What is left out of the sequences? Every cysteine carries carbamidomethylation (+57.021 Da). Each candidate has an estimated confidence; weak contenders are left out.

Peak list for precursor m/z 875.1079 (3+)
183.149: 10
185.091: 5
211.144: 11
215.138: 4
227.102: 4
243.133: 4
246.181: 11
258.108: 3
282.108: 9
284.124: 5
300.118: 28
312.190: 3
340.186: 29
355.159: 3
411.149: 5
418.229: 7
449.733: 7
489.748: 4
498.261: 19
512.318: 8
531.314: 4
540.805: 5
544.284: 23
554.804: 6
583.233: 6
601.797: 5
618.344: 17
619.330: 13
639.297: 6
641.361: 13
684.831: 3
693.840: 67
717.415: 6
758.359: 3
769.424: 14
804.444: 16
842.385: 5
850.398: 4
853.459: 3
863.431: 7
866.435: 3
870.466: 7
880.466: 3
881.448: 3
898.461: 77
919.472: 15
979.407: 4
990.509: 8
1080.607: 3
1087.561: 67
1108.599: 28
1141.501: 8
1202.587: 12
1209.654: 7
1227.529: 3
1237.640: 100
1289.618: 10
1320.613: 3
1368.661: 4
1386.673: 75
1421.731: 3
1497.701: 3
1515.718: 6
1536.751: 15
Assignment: LREIEQEPLEPSDPADSVSLGDVK - 0.99
PTMs: none; Molecular formula: C112H183N29O43; Explained intensity: 93%; Bond coverage: 18 of 23; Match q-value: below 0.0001; Neutral mass: 2622.302 Da; Residues the ladder does not order: L1-I4, G21-D22, V23-K24
Assignments: 246.181 y2; 418.229 y4; 531.314 y5; 618.344 y6; 717.415 y7; 804.444 y8; 919.472 y9; 990.509 y10; 1087.561 y11; 544.284 y11++; 1202.587 y12; 601.797 y12++; 1289.618 y13; 1386.673 y14; 693.840 y14++; 1515.718 y15; 758.359 y15++; 863.431 y17++; 512.318 b4; 641.361 b5; 769.424 b6; 898.461 b7; 449.733 b7++; 498.261 b8++; 1108.599 b9; 554.804 b9++; 1237.640 b10; 619.330 b10++; 1421.731 b12; 1536.751 b13; 1368.661 y14-H2O; 684.831 y14-H2O++; 1497.701 y15-H2O; 489.748 b8-NH3++; 870.466 a7; 1080.607 a9; 183.149 int PL-CO; 185.091 int PS; 211.144 int PL; 215.138 int EI-CO; 227.102 int EP; 243.133 int EI; 258.108 int EQ; 282.108 int PSD-H2O; 284.124 int DPA; 300.118 int PSD; 340.186 int EPL; 355.159 int QEP; 583.233 int PSDPAD; 639.297 int PLEPSD

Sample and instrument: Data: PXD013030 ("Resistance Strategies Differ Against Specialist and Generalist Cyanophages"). Proteins were digested with trypsin. Acquisition: HCD on Q Exactive.